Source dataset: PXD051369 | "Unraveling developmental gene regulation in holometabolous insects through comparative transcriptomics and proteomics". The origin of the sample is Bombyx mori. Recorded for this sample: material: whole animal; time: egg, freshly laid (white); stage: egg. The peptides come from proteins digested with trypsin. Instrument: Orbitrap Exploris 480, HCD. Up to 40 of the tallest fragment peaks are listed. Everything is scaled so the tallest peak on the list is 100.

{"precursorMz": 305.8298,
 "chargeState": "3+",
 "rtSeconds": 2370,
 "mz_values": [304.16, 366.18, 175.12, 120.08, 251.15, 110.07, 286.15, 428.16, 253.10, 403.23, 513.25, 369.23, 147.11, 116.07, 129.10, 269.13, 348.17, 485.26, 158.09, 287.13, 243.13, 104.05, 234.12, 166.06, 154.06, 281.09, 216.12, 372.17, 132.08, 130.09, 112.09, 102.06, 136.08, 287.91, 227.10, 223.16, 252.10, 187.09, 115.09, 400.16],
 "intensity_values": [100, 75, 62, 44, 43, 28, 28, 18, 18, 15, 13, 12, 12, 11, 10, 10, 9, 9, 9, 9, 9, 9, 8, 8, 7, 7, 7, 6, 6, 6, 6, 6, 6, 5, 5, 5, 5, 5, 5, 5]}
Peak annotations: 102.06 is E immonium; 110.07 is H immonium; 112.09 is R-NH3 immonium; 120.08 is F immonium; 158.09 is y1-NH3; 175.12 is y1; 223.16 is a2; 251.15 is b2; 253.10 is internal HD; 286.15 is y2-H2O; 287.13 is y2-NH3; 304.16 is y2; 348.17 is b3-H2O; 366.18 is b3; 400.16 is internal HDF; 403.23 is y3; 485.26 is a4; 513.25 is b4
Suggested sequence: LHDFVER [0.99]
Chemical formula: C41H62N12O12
Theoretical neutral mass: 914.4610 Da
Precursor error: +7.1 ppm
Explained intensity: 73%
Bonds covered: 5 of 6
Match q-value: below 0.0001
Observed mass: 914.468 Da